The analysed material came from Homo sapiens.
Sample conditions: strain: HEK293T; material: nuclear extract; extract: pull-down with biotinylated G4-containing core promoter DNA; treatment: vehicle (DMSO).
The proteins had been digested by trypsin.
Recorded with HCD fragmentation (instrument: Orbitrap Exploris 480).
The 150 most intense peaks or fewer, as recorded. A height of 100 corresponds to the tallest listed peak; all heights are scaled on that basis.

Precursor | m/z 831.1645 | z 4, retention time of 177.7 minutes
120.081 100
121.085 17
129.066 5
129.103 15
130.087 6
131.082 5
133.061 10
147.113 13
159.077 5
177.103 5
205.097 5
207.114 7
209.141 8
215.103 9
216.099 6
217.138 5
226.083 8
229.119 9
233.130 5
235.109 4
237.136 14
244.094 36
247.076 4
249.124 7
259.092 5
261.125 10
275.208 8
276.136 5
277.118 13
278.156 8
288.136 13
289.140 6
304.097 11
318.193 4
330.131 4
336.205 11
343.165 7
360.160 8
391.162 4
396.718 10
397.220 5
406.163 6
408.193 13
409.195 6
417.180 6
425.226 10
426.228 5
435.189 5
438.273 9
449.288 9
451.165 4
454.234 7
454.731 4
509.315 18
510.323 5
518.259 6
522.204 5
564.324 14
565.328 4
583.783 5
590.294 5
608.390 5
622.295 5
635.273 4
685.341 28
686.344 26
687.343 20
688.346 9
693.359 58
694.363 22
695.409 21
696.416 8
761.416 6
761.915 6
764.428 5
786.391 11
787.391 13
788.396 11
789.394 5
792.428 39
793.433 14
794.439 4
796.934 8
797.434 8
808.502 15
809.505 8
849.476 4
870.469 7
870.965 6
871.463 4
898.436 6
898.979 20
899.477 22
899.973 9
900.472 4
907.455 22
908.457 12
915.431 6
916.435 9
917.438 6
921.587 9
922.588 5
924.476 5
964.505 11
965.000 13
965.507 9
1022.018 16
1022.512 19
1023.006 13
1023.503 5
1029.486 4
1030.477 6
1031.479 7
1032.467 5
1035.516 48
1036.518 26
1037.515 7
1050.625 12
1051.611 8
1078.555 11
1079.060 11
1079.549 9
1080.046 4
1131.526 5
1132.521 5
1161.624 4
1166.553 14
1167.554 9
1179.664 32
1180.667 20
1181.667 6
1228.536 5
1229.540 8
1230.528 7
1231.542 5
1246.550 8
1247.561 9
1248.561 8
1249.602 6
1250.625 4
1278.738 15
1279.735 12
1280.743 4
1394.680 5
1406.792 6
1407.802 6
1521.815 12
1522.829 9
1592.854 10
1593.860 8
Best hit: HVVLDEVDQMLDMGFADQVEEILSVAYKK
Estimated confidence: 99%
PTMs: none
Elemental formula: C147H233N35O48S2
Backbone bonds with an ion: 26 of 28
Measured neutral mass: 3320.629 Da
Residues whose order the peaks leave open: H1-V2, S24-V25
Assigned peaks:
| m/z | ion |
|---|---|
| 120.081 | Imm-F |
| 121.085 | Imm-F isotope |
| 129.103 | y1-H2O |
| 130.087 | y1-NH3 |
| 147.113 | y1 |
| 177.103 | GF-CO internal |
| 205.097 | GF internal |
| 207.114 | AY-CO internal |
| 209.141 | a2 |
| 215.103 | VD internal |
| 216.099 | DQ-CO internal |
| 229.119 | LD internal |
| 235.109 | AY internal |
| 237.136 | b2 |
| 244.094 | DQ internal |
| 247.076 | DM internal |
| 259.092 | EE internal |
| 275.208 | y2 |
| 276.136 | GFA internal |
| 304.097 | DMG internal |
| 318.193 | b3-H2O |
| 336.205 | b3 |
| 343.165 | VDQ internal |
| 360.160 | MLD internal |
| 391.162 | GFAD internal |
| 396.718 | b7++ |
| 397.220 | b7++ isotope |
| 417.180 | LDMG internal |
| 438.273 | y3 |
| 449.288 | b4 |
| 451.165 | DMGF internal |
| 454.234 | b8++ |
| 454.731 | b8++ isotope |
| 509.315 | y4 |
| 510.323 | y4 isotope |
| 518.259 | b9++ |
| 564.324 | b5 |
| 565.328 | b5 isotope |
| 583.783 | b10++ |
| 693.359 | b6 |
| 694.363 | b6 isotope |
| 695.409 | y6 |
| 696.416 | y6 isotope |
| 761.416 | y13++ |
| 761.915 | y13++ isotope |
| 792.428 | b7 |
| 793.433 | b7 isotope |
| 794.439 | b7 2nd isotope |
| 796.934 | y14++ |
| 797.434 | y14++ isotope |
| 808.502 | y7 |
| 809.505 | y7 isotope |
| 870.469 | y15++ |
| 870.965 | y15++ isotope |
| 871.463 | y15++ 2nd isotope |
| 898.979 | y16++ |
| 899.477 | y16++ isotope |
| 899.973 | y16++ 2nd isotope |
| 900.472 | y16++ 3rd isotope |
| 907.455 | b8 |
| 908.457 | b8 isotope |
| 921.587 | y8 |
| 922.588 | y8 isotope |
| 964.505 | y17++ |
| 965.000 | y17++ isotope |
| 965.507 | y17++ 2nd isotope |
| 1022.018 | y18++ |
| 1022.512 | y18++ isotope |
| 1023.006 | y18++ 2nd isotope |
| 1023.503 | y18++ 3rd isotope |
| 1035.516 | b9 |
| 1036.518 | b9 isotope |
| 1037.515 | b9 2nd isotope |
| 1050.625 | y9 |
| 1078.555 | y19++ |
| 1079.060 | y19++ isotope |
| 1166.553 | b10 |
| 1167.554 | b10 isotope |
| 1179.664 | y10 |
| 1180.667 | y10 isotope |
| 1181.667 | y10 2nd isotope |
| 1278.738 | y11 |
| 1279.735 | y11 isotope |
| 1280.743 | y11 2nd isotope |
| 1394.680 | b12 |
| 1406.792 | y12 |
| 1407.802 | y12 isotope |
| 1521.815 | y13 |
| 1522.829 | y13 isotope |
| 1592.854 | y14 |
| 1593.860 | y14 isotope |
Likely co-fragmented peptide: ASFEEASNQLINHIEQFLDTNETPYFMK, 4+, precursor 829.89. Ions: b2 159.077, y2 278.156, y3 425.226, b4 435.189, b6 635.273, y5 685.341, y6 786.391, y7 915.431